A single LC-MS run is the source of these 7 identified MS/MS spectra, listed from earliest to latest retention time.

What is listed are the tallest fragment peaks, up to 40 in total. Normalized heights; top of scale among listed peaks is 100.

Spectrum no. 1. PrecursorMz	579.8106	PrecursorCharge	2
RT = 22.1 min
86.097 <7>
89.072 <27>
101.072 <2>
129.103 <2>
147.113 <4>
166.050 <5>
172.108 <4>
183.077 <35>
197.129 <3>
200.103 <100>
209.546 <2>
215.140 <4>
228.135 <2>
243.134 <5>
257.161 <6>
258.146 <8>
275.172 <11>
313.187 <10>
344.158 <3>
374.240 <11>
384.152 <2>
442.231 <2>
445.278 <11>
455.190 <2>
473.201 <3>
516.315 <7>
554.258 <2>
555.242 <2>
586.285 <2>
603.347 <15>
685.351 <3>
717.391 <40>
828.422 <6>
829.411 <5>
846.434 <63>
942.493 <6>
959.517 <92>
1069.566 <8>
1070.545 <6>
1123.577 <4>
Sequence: AQIENSAAVQK (secure, 99%)
Peak assignments: 147.113 = y1 +K, 275.172 = y2 +Q, 374.240 = y3 +V, 445.278 = y4 +A, 516.315 = y5 +A, 603.347 = y6 +S, 717.391 = y7 +N, 846.434 = y8 +E, 959.517 = y9 +I, 200.103 = b2 +AQ, 313.187 = b3 +I, 442.231 = b4 +E, 129.103 = y1-H2O, 257.161 = y2-H2O, 258.146 = y2-NH3, 828.422 = y8-H2O, 829.411 = y8-NH3, 942.493 = y9-NH3, 1069.566 = y10-H2O, 1070.545 = y10-NH3, 183.077 = b2-NH3, 172.108 = a2, 215.140 = int IE-CO, 228.135 = int VQ, 243.134 = int IE, 344.158 = int NSAA, 86.097 = immonium L/I, 101.072 = immonium Q

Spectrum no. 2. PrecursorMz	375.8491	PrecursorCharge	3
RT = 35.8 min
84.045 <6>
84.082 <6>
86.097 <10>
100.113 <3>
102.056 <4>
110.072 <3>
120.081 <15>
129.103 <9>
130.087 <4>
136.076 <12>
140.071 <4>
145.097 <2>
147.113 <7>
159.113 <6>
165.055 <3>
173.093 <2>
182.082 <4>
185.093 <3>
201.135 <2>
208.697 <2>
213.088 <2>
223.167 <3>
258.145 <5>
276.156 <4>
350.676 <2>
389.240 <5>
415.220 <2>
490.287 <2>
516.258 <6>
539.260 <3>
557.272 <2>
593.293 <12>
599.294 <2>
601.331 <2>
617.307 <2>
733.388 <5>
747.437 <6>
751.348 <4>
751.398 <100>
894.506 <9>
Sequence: TADHRIYSY (probable, 90%)
Protein's organism: Homo sapiens
Peak assignments: 182.082 = y1 +Y, 173.093 = b2 +TA, 145.097 = a2, 86.097 = immonium L/I, 110.072 = immonium H, 136.076 = immonium Y

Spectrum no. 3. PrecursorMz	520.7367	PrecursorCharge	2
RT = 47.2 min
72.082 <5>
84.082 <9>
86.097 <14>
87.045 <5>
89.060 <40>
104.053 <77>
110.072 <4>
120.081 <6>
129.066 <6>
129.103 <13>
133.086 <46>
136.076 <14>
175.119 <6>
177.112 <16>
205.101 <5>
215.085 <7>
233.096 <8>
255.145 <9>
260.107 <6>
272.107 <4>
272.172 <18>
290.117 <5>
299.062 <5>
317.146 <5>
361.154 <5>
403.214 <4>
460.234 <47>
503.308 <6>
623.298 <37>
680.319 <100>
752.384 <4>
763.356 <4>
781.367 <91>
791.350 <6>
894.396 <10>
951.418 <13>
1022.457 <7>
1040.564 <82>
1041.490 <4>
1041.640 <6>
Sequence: AGMTGYGMPR (secure, 99%)
Peak assignments: 175.119 = y1 +R, 272.172 = y2 +P, 403.214 = y3 +M, 460.234 = y4 +G, 623.298 = y5 +Y, 680.319 = y6 +G, 781.367 = y7 +T, 129.066 = b2 +AG, 260.107 = b3 +M, 361.154 = b4 +T, 255.145 = y2-NH3, 763.356 = y7-H2O, 894.396 = y8-H2O, 951.418 = y9-H2O, 205.101 = int MT-CO, 215.085 = int MT-H2O, 233.096 = int MT, 272.107 = int GMT-H2O, 290.117 = int GMT, 104.053 = immonium M, 136.076 = immonium Y

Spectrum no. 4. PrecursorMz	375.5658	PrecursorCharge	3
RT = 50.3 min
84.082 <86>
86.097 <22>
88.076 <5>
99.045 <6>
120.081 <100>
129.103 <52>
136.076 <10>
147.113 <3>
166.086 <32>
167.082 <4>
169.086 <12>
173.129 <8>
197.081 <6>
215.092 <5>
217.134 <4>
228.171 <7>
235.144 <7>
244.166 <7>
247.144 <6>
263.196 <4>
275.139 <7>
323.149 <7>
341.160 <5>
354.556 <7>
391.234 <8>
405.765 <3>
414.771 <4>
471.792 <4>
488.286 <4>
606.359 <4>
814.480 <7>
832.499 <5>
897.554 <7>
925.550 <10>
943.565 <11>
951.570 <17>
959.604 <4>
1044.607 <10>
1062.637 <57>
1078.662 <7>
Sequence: KYVKVKVNF (probable, 90%)
Protein's organism: Homo sapiens
Peak assignments: 166.086 = y1 +F, 606.359 = y5, 391.234 = b3 +KYV, 959.604 = b8, 275.139 = b2-NH3, 414.771 = b7-NH3 2+, 471.792 = b8-NH3 2+, 84.082 = immonium K-NH3, 120.081 = immonium F, 136.076 = immonium Y

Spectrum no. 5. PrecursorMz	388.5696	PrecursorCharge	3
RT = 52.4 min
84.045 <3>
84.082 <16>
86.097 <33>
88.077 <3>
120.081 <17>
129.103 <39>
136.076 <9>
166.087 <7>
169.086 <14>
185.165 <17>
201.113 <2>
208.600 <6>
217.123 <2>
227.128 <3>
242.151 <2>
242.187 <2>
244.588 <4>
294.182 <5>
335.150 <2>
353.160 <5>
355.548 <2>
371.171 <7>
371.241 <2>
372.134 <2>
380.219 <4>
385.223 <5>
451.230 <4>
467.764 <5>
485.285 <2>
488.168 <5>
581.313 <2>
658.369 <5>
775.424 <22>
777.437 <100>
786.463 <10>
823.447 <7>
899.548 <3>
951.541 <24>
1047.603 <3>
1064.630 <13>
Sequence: VIKNKTWKF (secure, 99%)
Protein's organism: Homo sapiens
Peak assignments: 166.087 = y1 +F, 294.182 = y2 +K, 581.313 = y4 +TW, 823.447 = y6 +NK, 951.541 = y7 +K, 1064.630 = y8 +I, 355.548 = y8 3+, 467.764 = y7-NH3 2+, 1047.603 = y8-NH3, 185.165 = a2, 371.241 = int KNK, 84.082 = immonium K-NH3, 86.097 = immonium L/I, 120.081 = immonium F

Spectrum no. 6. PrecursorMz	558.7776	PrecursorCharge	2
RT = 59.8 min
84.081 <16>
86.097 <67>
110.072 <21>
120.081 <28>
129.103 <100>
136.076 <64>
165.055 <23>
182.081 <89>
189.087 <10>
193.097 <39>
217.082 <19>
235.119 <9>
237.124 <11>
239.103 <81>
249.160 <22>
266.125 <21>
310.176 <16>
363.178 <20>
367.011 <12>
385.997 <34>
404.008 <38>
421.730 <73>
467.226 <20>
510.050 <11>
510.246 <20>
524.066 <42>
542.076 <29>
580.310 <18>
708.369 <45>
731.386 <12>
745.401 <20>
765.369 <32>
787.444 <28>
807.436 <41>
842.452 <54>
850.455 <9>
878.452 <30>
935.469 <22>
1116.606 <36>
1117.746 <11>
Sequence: FPHQPSALGY (probable, 90%)
Protein's organism: Homo sapiens
Peak assignments: 182.081 = y1 +Y, 239.103 = y2 +G, 510.246 = b4, 765.369 = b7 +PSA, 878.452 = b8 +L, 935.469 = b9 +G, 850.455 = a8, 363.178 = int PHQ, 86.097 = immonium L/I, 110.072 = immonium H, 120.081 = immonium F, 136.076 = immonium Y
Another precursor seems to contribute: SEIHLQVKY (2+, m/z 558.81): 217.082 = b2, 310.176 = y2, 467.226 = b4, 580.310 = b5, 708.369 = b6, 787.444 = y6, 807.436 = b7

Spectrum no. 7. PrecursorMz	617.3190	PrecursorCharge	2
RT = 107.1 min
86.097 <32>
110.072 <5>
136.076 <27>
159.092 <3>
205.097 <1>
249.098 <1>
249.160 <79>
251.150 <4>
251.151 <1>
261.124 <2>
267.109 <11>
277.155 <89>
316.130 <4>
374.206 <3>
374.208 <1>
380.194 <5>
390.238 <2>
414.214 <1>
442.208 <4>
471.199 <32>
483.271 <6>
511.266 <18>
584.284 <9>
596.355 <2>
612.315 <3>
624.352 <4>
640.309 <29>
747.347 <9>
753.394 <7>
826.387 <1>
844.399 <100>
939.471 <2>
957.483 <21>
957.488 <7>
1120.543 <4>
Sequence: IYLPYLHEW (secure, 99%)
Protein's organism: Homo sapiens
Peak assignments: 205.097 = y1 +W, 471.199 = y3 +HE, 584.284 = y4 +L, 747.347 = y5 +Y, 844.399 = y6 +P, 957.483 = y7 +L, 1120.543 = y8 +Y, 277.155 = b2 +IY, 390.238 = b3 +L, 316.130 = y2-H2O, 826.387 = y6-H2O, 939.471 = y7-H2O, 249.160 = a2, 249.098 = int HE-H2O, 251.150 = int LH, 261.124 = int PY, 267.109 = int HE, 374.208 = int YLP, 380.194 = int LHE, 414.214 = int YLH, 511.266 = int PYLH, 640.309 = int PYLHE, 86.097 = immonium L/I, 110.072 = immonium H, 136.076 = immonium Y, 159.092 = immonium W

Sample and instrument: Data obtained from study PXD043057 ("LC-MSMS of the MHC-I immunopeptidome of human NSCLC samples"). Biological source: Homo sapiens. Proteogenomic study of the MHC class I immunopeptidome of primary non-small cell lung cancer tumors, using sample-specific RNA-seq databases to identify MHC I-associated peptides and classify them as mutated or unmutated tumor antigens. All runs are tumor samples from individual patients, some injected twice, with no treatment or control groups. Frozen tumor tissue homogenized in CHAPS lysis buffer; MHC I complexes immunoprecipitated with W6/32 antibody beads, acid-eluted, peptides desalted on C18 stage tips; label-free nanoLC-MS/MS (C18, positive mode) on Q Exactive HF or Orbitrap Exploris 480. These peptides were analyzed without prior protease digestion.